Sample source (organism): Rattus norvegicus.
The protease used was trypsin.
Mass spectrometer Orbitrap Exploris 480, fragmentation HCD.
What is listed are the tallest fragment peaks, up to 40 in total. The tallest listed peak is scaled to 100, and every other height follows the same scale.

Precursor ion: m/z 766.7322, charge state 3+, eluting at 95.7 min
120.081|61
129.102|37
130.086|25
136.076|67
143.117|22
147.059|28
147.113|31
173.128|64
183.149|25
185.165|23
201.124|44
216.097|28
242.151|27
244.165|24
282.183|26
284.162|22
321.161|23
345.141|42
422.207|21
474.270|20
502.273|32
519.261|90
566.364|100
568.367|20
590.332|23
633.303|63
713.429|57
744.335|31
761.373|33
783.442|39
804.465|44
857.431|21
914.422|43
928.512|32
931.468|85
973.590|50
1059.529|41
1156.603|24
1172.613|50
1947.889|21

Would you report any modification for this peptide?
Yes. Reportable: propionamide on C21.

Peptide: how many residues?
It contains 22 residues.

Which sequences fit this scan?
1) TNELGDAGVGLVLQGLQNPTC(+71.04)K (90%)

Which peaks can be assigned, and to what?
- 129.10: y1-H2O
- 130.09: y1-NH3
- 147.11: y1
- 216.10: b2
- 242.15: internal LQ
- 321.16: y2
- 345.14: b3
- 422.21: y3
- 519.26: y4
- 633.30: y5
- 744.34: y6-NH3
- 914.42: b10
- 931.47: y8
- 1059.53: y9
- 1172.61: y10

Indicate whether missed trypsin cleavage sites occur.
Zero missed sites.

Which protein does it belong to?
Ribonuclease inhibitor (Rnh1, P29315), residues 60 to 81.

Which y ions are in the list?
y1, y2, y3, y4, y5, y8, y9 and y10.